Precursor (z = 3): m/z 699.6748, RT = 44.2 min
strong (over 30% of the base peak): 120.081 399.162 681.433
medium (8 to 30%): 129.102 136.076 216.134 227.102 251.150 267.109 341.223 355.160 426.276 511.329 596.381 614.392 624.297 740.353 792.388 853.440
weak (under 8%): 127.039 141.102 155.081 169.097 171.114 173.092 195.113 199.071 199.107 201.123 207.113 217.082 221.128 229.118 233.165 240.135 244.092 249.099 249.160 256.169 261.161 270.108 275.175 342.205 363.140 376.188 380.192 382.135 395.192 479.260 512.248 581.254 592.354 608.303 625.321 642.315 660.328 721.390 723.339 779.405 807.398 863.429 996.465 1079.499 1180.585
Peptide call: EASKPEPAADTFLDLLHEN - fairly confident
Mass error: -1.7 ppm | Bond coverage: 7 of 18 | From protein: 60S ribosomal protein (AA0117_g3753, A0A177DWF9) | Residues: 353-371 | Observed mass: 2096.003 Da | Peptide ends: one end was not made by the enzyme | Stretches of unproven order: E1-E6, P7-D10, T11-F12, H17-N19
Peak labels:
  120.08 immonium F
  399.16 y3
  624.30 b6-18
  355.16 PAAD internal
  740.35 y6
  853.44 y7
  792.39 b8-18
  625.32 y5
  240.14 PAA internal
  642.32 b6
  270.11 b3-18
  479.26 DLLH internal
  512.25 y4
  608.30 y5-17
  244.09 y2-18
  173.09 a2
  863.43 b9-18
  380.19 LHE internal
  723.34 y6-17
  382.14 y3-17
  342.21 LDL internal
  581.25 PEPAAD internal
  1079.50 b11-18
  376.19 FLD internal
  395.19 PEPA internal
  996.47 b10

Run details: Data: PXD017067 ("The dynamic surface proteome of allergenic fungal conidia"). Sample details: organism: Alternaria alternata; material: resting conidia. Proteins were digested with trypsin. Data were collected on Q Exactive.